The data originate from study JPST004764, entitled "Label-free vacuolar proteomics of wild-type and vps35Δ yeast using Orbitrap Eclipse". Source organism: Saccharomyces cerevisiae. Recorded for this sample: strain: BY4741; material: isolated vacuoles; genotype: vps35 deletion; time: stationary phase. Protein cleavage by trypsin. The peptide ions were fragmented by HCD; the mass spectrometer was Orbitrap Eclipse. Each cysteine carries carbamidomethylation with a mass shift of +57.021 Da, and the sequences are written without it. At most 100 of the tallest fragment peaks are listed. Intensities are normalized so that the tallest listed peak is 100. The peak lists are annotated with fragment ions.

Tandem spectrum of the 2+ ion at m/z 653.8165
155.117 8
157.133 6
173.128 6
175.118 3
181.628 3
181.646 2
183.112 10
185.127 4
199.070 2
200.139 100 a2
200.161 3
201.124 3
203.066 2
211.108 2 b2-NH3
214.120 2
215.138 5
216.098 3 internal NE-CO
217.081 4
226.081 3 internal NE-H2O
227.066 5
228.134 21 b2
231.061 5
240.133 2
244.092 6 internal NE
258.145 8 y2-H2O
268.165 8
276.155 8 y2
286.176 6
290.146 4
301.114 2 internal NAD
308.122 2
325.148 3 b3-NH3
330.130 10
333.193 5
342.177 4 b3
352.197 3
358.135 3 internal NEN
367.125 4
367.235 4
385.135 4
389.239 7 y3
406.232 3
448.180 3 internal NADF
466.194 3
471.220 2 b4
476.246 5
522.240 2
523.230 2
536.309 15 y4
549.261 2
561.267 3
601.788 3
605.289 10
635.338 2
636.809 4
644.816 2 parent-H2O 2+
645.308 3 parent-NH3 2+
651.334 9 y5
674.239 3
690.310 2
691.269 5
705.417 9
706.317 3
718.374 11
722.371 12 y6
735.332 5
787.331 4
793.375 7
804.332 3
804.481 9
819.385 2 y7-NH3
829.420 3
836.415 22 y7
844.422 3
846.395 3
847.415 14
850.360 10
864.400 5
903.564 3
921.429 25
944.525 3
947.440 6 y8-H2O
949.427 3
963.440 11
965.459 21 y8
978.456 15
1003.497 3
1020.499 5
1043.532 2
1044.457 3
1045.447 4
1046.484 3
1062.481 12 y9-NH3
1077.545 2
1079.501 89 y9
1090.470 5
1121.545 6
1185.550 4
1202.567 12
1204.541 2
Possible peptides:
- NINENADFIEK [firm, 99%]
Modified residues: none; Error: -1.3 ppm; Cleavages seen: 8 of 10; Organism: Saccharomyces cerevisiae; Precursor neutral mass: 1305.618 Da; Cleavage: one end was not made by the enzyme; Order not shown by the fragments: N1-I2, E10-K11